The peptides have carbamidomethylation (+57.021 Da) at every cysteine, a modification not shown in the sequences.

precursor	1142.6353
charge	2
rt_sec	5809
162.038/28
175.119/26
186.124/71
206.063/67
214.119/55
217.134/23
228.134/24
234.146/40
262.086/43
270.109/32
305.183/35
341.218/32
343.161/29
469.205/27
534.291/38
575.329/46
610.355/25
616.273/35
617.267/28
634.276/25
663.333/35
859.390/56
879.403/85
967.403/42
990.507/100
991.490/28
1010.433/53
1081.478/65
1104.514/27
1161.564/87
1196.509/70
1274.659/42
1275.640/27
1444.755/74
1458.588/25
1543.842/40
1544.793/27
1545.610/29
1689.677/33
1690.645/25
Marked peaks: 990.507 is y10; 1161.564 is y12; 1444.755 is y15; 214.119 is int. AAA; 1274.659 is y13; 1543.842 is y16; 341.218 is b3; 610.355 is b6-H2O
Top hit: IINISSIVGLIGNPGQANYAAAK - 90%
Modifications: none | Elemental formula: C102H170N28O31 | Calculated monoisotopic mass: 2283.2587 Da | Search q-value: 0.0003 | Protein's organism: Ectocarpus siliculosus | Neutral mass: 2283.256 Da | Order not shown by the fragments: I1-N3, I4-I7, G9-L10, G12-N13, P14-K23

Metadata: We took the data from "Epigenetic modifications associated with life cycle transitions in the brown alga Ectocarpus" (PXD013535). The sample comes from Ectocarpus siliculosus. Sample details: strain: Ec32; material: histones from isolated nuclei; extract: acid-extracted histones, SDS-PAGE gel band, protease digest. Proteolysis was carried out with trypsin. The measurements used Q Exactive HF-X as the mass spectrometer and HCD for fragmentation.